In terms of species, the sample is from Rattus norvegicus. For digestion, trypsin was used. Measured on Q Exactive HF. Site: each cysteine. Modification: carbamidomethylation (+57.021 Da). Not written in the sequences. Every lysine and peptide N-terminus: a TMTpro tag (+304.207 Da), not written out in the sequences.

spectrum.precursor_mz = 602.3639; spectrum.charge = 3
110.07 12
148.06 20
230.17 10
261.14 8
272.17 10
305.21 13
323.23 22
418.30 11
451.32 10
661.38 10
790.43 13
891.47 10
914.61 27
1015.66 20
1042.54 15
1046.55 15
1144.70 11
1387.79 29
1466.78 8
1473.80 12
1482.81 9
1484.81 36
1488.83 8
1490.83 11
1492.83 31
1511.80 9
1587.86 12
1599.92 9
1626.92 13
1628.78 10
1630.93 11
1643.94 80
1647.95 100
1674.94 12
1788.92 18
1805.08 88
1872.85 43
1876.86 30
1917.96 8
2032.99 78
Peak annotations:
* 272.17 = y2
* 305.21 = whole tag
* 418.30 = b1
* 661.38 = b3
* 790.43 = b4
* 891.47 = b5
* 914.61 = y5
* 1015.66 = y6
* 1144.70 = y7
* 1387.79 = y9
* 1805.08 = parent
Likeliest peptide: INEETPLKPR, confident
Mods: only the fixed ones
Mass error: -0.3 ppm
Share of listed intensity explained: 27%
Bonds covered: 5 of 9
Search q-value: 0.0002
Species: Rattus norvegicus
Precursor neutral mass: 1804.070 Da
Order not shown by the fragments: N2-E3, P6-K8, P9-R10